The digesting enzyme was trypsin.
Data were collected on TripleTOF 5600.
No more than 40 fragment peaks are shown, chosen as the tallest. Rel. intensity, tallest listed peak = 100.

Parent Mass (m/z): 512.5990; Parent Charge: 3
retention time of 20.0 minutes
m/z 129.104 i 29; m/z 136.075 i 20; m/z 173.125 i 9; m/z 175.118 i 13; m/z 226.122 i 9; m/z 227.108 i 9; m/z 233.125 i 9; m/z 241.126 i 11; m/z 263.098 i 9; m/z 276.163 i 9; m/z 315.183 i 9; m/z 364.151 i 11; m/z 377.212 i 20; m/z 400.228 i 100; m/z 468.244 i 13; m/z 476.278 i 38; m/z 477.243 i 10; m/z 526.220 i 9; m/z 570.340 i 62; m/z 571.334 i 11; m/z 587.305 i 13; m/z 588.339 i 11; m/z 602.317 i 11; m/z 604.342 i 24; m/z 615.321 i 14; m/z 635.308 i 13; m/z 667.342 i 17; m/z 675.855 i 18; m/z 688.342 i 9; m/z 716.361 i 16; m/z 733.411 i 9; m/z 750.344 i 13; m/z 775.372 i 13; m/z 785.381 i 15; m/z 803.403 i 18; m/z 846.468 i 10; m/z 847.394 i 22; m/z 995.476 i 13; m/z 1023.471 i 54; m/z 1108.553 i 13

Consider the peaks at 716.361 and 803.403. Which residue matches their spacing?
A residue mass of 87.032, that of serine (S), matches the observed gap of 87.042.

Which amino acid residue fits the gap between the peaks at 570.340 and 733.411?
Measured gap 163.071 versus residue mass 163.063: a match to tyrosine (Y).

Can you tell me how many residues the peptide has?
13 residues in total.

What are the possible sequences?
* LTRDETSYGIPQR, firm

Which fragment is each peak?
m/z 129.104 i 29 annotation ?; m/z 136.075 i 20 annotation immonium Y; m/z 173.125 i 9 annotation ?; m/z 175.118 i 13 annotation y1; m/z 226.122 i 9 annotation internal-PQ; m/z 227.108 i 9 annotation ?; m/z 233.125 i 9 annotation ?; m/z 241.126 i 11 annotation ?; m/z 263.098 i 9 annotation ?; m/z 276.163 i 9 annotation ?; m/z 315.183 i 9 annotation ?; m/z 364.151 i 11 annotation ?; m/z 377.212 i 20 annotation ?; m/z 400.228 i 100 annotation y3; m/z 468.244 i 13 annotation ?; m/z 476.278 i 38 annotation ?; m/z 477.243 i 10 annotation ?; m/z 526.220 i 9 annotation ?; m/z 570.340 i 62 annotation y5; m/z 571.334 i 11 annotation ?; m/z 587.305 i 13 annotation ?; m/z 588.339 i 11 annotation ?; m/z 602.317 i 11 annotation ?; m/z 604.342 i 24 annotation ?; m/z 615.321 i 14 annotation b5; m/z 635.308 i 13 annotation ?; m/z 667.342 i 17 annotation ?; m/z 675.855 i 18 annotation ?; m/z 688.342 i 9 annotation ?; m/z 716.361 i 16 annotation b6; m/z 733.411 i 9 annotation y6; m/z 750.344 i 13 annotation ?; m/z 775.372 i 13 annotation ?; m/z 785.381 i 15 annotation b7-H2O; m/z 803.403 i 18 annotation b7; m/z 846.468 i 10 annotation ?; m/z 847.394 i 22 annotation ?; m/z 995.476 i 13 annotation ?; m/z 1023.471 i 54 annotation b9; m/z 1108.553 i 13 annotation ?

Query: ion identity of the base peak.
m/z 400.228 is y3: the last 3 residues (PQR), charge 1+.

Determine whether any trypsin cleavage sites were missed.
Count: 1. Location: after R3.

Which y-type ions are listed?
y1, y3, y5 and y6.

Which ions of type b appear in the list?
b5, b6, b7 and b9.